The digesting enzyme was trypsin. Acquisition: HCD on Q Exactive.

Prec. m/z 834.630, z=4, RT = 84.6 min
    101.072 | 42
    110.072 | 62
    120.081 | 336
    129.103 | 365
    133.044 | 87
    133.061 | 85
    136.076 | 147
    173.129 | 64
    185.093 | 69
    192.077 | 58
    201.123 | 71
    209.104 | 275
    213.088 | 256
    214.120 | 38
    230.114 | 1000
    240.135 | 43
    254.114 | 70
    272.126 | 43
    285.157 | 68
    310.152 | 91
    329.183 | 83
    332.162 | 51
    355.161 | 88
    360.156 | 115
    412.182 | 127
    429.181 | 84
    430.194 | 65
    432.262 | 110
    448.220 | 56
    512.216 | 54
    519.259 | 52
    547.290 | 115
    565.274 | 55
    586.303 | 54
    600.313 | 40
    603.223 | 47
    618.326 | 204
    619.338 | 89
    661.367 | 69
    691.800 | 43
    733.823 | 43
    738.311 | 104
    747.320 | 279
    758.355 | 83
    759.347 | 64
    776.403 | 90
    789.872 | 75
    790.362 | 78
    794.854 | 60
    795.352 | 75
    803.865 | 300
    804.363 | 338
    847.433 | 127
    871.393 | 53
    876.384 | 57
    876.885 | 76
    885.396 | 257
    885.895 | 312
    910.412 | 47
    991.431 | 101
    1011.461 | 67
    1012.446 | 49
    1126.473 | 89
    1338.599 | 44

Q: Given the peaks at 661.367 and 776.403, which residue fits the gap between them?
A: The separation is 115.036, consistent with aspartate (D) at residue mass 115.027.

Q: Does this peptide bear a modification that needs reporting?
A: Yes. Modification list: carbamidomethylation on C19.

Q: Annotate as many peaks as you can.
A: [(133.061, "y1 +N"), (230.114, "y2 +P"), (329.183, "y3 +V"), (661.367, "y6 +GFK"), (776.403, "y7 +D"), (847.433, "y8 +A"), (209.104, "b2 +AH"), (310.152, "b3 +T"), (586.303, "b5 +YL"), (758.355, "b7 +GD"), (747.320, "b13 2+"), (803.865, "b14 2+ +I"), (885.396, "b15 2+ +Y"), (991.431, "b17 2+ +PD"), (213.088, "y2-NH3"), (738.311, "b13-H2O 2+"), (794.854, "b14-H2O 2+"), (795.352, "b14-NH3 2+"), (876.384, "b15-H2O 2+"), (876.885, "b15-NH3 2+"), (173.129, "TV-CO internal"), (201.123, "TV internal"), (360.156, "PDF internal"), (432.262, "GFKV internal"), (448.220, "DGFK internal"), (101.072, "imm(Q)"), (110.072, "imm(H)"), (120.081, "imm(F)"), (133.044, "imm(C(cam))"), (136.076, "imm(Y)"), (804.363, "b14 2+ isotope"), (885.895, "b15 2+ isotope")]

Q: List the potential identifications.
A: AHTYLGDPDHEEQIYPDFC[+57.0215]TVADGFKVPN (confidence 0.99)

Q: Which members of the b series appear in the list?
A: b2, b3, b5, b7, b13, b14, b15 and b17.